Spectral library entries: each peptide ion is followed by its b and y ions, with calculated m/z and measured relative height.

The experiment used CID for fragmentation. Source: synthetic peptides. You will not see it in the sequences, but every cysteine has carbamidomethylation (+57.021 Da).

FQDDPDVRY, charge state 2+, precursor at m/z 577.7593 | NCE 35
- 182.08 [20] y1
- 276.13 [410] b2
- 325.17 [120] y5++
- 338.18 [130] y2
- 391.16 [130] b3
- 437.25 [430] y3
- 487.22 [190] b8++
- 504.23 [100] y8++
- 506.19 [390] b4
- 552.28 [20] y4
- 649.33 [659] y5
- 718.27 [210] b6
- 764.36 [190] y6
- 817.34 [80] b7
- 879.38 [999] y7
- 973.44 [20] b8

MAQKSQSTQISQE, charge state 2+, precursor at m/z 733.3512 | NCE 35
- 276.12 [60] y2
- 331.14 [60] b3
- 363.15 [340] y3
- 459.24 [70] b4
- 476.24 [170] y4
- 495.74 [70] b9++
- 546.27 [110] b5
- 552.28 [130] b10++
- 568.28 [80] y10++
- 595.80 [160] b11++
- 604.29 [370] y5
- 632.31 [240] y11++
- 659.82 [699] b12++
- 667.83 [230] y12++
- 674.33 [519] b6
- 705.34 [270] y6
- 761.36 [240] b7
- 792.37 [230] y7
- 862.41 [230] b8
- 920.43 [120] y8
- 990.47 [290] b9
- 1007.46 [190] y9
- 1103.55 [999] b10
- 1135.56 [90] y10
- 1190.58 [310] b11

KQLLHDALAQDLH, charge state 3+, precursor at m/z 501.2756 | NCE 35
- 156.08 [200] y1
- 257.16 [20] b2
- 269.16 [559] y2
- 292.15 [30] y5++
- 310.70 [140] b5++
- 348.69 [60] y6++
- 368.21 [490] b6++
- 370.24 [30] b3
- 384.19 [80] y3
- 403.73 [669] b7++
- 441.72 [40] y8++
- 460.27 [490] b8++
- 483.33 [110] b4
- 495.79 [170] b9++
- 510.25 [70] y9++
- 512.25 [120] y4
- 559.82 [110] b10++
- 566.79 [50] y10++
- 583.28 [739] y5
- 617.33 [999] b11++
- 620.39 [100] b5
- 623.33 [110] y11++
- 673.88 [230] b12++
- 687.36 [509] y12++
- 696.37 [390] y6
- 735.41 [40] b6
- 767.40 [220] y7
- 806.45 [60] b7
- 882.43 [140] y8
- 919.54 [50] b8
- 990.57 [40] b9

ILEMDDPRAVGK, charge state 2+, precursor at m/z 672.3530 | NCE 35
- 227.18 [40] b2
- 314.20 [20] y6++
- 356.22 [60] b3
- 371.71 [20] y7++
- 374.24 [10] y4
- 487.26 [20] b4
- 494.75 [40] y9++
- 530.34 [50] y5
- 559.27 [150] y10++
- 602.29 [120] b5
- 615.81 [140] y11++
- 627.39 [999] y6
- 717.31 [300] b6
- 742.42 [110] y7
- 814.37 [80] b7
- 857.45 [60] y8
- 970.47 [20] b8
- 988.49 [100] y9
- 1117.53 [110] y10
- 1140.57 [50] b10
- 1197.59 [30] b11

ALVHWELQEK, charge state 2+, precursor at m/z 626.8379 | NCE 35
- 185.13 [20] b2
- 276.16 [30] y2
- 284.20 [20] b3
- 404.21 [50] y3
- 421.26 [170] b4
- 425.23 [30] b7++
- 485.24 [999] y7++
- 489.26 [20] b8++
- 517.30 [180] y4
- 534.78 [549] y8++
- 553.79 [50] b9++
- 591.32 [110] y9++
- 607.34 [160] b5
- 646.34 [220] y5
- 736.38 [160] b6
- 832.42 [799] y6
- 849.46 [110] b7
- 969.48 [410] y7
- 977.52 [150] b8
- 1068.55 [80] y8
- 1106.56 [140] b9

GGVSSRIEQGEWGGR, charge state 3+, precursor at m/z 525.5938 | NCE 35
- 175.12 [39] y1
- 214.12 [78] b3
- 232.14 [26] y2
- 238.12 [52] y4++
- 289.16 [156] y3
- 301.15 [39] b4
- 329.19 [39] b7++
- 331.16 [26] y6++
- 388.18 [26] b5
- 393.71 [65] b8++
- 395.19 [156] y7++
- 457.74 [156] b9++
- 459.71 [104] y8++
- 475.24 [311] y4
- 486.25 [143] b10++
- 516.25 [999] y9++
- 544.28 [39] b6
- 550.77 [311] b11++
- 594.30 [260] y10++
- 604.28 [91] y5
- 637.82 [195] y11++
- 643.81 [195] b12++
- 657.37 [415] b7
- 661.31 [208] y6
- 672.32 [143] b13++
- 681.33 [791] y12++
- 730.87 [65] y13++
- 759.38 [39] y14++
- 786.41 [65] b8
- 789.36 [91] y7
- 914.47 [26] b9
- 918.41 [13] y8
- 971.49 [26] b10

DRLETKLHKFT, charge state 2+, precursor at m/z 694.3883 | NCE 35
- 267.13 [20] y2
- 272.14 [20] b2
- 395.23 [110] y3
- 497.28 [350] b8++
- 514.26 [100] b4
- 532.29 [80] y4
- 561.32 [999] b9++
- 615.31 [30] b5
- 634.86 [819] b10++
- 636.87 [500] y10++
- 645.37 [60] y5
- 743.40 [110] b6
- 773.47 [10] y6
- 856.49 [160] b7
- 874.51 [70] y7
- 993.55 [240] b8
- 1003.56 [20] y8
- 1116.64 [20] y9
- 1121.64 [20] b9

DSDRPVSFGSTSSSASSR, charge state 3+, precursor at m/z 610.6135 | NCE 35
- 262.15 [91] y2
- 349.18 [272] y3
- 420.22 [545] y4
- 452.71 [182] b8++
- 481.22 [272] b9++
- 507.25 [545] y5
- 524.74 [363] b10++
- 537.25 [182] y11++
- 571.25 [454] b5
- 575.26 [726] b11++
- 580.76 [182] y12++
- 594.28 [999] y6
- 618.78 [182] b12++
- 662.29 [545] b13++
- 670.32 [272] b6
- 681.32 [818] y7
- 705.81 [454] b14++
- 741.33 [636] b15++
- 757.35 [272] b7
- 782.36 [182] y8
- 784.84 [454] b16++
- 814.39 [182] y16++
- 828.36 [182] b17++
- 904.42 [182] b8
- 961.44 [182] b9
- 1048.47 [91] b10

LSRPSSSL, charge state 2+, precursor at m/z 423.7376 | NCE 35
- 132.10 [190] y1
- 201.12 [160] b2
- 219.13 [310] y2
- 271.16 [20] b5++
- 306.17 [70] y3
- 357.22 [789] b3
- 358.19 [879] b7++
- 367.20 [240] y7++
- 393.20 [20] y4
- 454.28 [20] b4
- 490.25 [659] y5
- 541.31 [140] b5
- 628.34 [470] b6
- 646.35 [280] y6
- 715.37 [999] b7
- 733.38 [280] y7

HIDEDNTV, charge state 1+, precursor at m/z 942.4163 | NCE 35
- 366.18 [160] b3
- 495.22 [230] b4
- 577.25 [10] y5
- 610.25 [899] b5
- 692.27 [120] y6
- 724.29 [659] b6
- 805.36 [70] y7
- 825.34 [999] b7

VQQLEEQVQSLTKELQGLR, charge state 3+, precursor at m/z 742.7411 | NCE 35
- 228.13 [40] b2
- 345.22 [10] y3
- 356.19 [50] b3
- 469.28 [20] b4
- 473.28 [20] y4
- 572.84 [40] y10++
- 586.37 [10] y5
- 598.32 [20] b5
- 636.87 [40] y11++
- 686.40 [20] y12++
- 715.41 [20] y6
- 727.36 [10] b6
- 750.43 [20] y13++
- 814.95 [150] y14++
- 879.47 [300] y15++
- 936.02 [380] y16++
- 954.49 [20] b8
- 1000.04 [999] y17++

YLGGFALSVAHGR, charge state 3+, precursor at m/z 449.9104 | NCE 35
- 277.15 [140] b2
- 369.20 [10] y3
- 405.73 [20] y8++
- 440.24 [20] y4
- 479.27 [10] y9++
- 507.78 [20] y10++
- 536.29 [999] y11++
- 539.30 [10] y5
- 592.83 [70] y12++
- 626.34 [20] y6

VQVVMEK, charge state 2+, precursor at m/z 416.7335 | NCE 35
- 147.11 [20] y1
- 228.13 [390] b2
- 276.16 [20] y2
- 327.20 [120] b3
- 367.20 [60] y6++
- 407.20 [160] y3
- 506.26 [200] y4
- 605.33 [999] y5
- 686.35 [30] b6
- 733.39 [60] y6

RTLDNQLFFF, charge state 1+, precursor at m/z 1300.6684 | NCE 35
- 486.27 [999] b4
- 600.31 [80] b5
- 728.37 [50] b6
- 815.41 [10] y6
- 841.45 [70] b7
- 988.52 [130] b8
- 1135.59 [360] b9